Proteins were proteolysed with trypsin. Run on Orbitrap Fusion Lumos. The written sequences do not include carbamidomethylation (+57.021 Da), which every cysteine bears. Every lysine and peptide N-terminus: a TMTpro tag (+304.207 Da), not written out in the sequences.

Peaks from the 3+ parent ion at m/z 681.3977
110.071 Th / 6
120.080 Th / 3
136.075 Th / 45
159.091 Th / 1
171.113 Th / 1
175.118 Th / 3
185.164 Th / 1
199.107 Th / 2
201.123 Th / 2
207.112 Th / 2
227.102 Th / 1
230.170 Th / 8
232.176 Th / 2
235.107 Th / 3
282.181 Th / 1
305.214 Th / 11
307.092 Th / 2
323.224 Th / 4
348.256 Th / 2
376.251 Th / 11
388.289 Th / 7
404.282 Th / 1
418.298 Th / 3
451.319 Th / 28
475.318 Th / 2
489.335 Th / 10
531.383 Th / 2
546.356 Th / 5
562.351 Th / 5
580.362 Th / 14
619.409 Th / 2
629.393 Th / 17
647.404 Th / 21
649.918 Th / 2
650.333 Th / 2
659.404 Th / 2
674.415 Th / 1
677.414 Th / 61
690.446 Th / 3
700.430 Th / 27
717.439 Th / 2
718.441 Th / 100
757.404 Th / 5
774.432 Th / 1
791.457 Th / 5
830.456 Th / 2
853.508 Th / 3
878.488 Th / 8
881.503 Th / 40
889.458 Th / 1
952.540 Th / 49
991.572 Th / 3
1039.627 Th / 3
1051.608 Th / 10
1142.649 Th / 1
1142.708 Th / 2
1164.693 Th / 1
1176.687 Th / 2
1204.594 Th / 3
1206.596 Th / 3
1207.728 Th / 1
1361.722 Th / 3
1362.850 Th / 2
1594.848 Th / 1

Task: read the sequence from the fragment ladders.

Converting the precursor at m/z 681.3977 (3+) to neutral mass gives 2041.171 Da.

y ladder as read from the C-terminus, with water plus a proton (19.018) as the base:
y1 451.319: +432.301 = K(+304.21)
y2 580.362: +129.043 = E
y3 677.414: +97.052 = P
y4 791.457: +114.043 = N
y5 878.488: +87.031 = S
y6 991.572: +113.084 = L/I
Difference between MH+ and the last y ion: 1050.61 = an unread stretch

b series, N-terminal end first, starting from the mass of a proton (1.007):
b1 376.251: +375.244 = A with the terminal +304.21
b2 489.335: +113.084 = L/I
b3 546.356: +57.021 = G
b4 647.404: +101.048 = T
b5 718.441: +71.037 = A
b6 881.503: +163.062 = Y
b7 952.540: +71.037 = A
b8 1051.608: +99.068 = V
b9 1164.693: +113.085 = L/I

For the matched peptide, AIGTAYAVLSNPEK, the calculated mass is 2041.170 Da. Note that the steps do not separate L from I.

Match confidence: almost certain
Matched peaks:
m/z 136.075: imm. Y
m/z 171.113: int. IG
m/z 199.107: int. PE-CO
m/z 201.123: int. LS
m/z 207.112: int. AY-CO
m/z 227.102: int. PE
m/z 235.107: int. AY
m/z 305.214: cleaved tag
m/z 348.256: a1
m/z 376.251: b1
m/z 451.319: y1
m/z 489.335: b2
m/z 546.356: b3
m/z 562.351: y2-H2O
m/z 580.362: y2
m/z 619.409: a4
m/z 629.393: b4-H2O
m/z 647.404: b4
m/z 659.404: y3-H2O
m/z 677.414: y3
m/z 690.446: a5
m/z 700.430: b5-H2O
m/z 718.441: b5
m/z 774.432: y4-NH3
m/z 791.457: y4
m/z 853.508: a6
m/z 878.488: y5
m/z 881.503: b6
m/z 952.540: b7
m/z 991.572: y6
m/z 1051.608: b8
m/z 1164.693: b9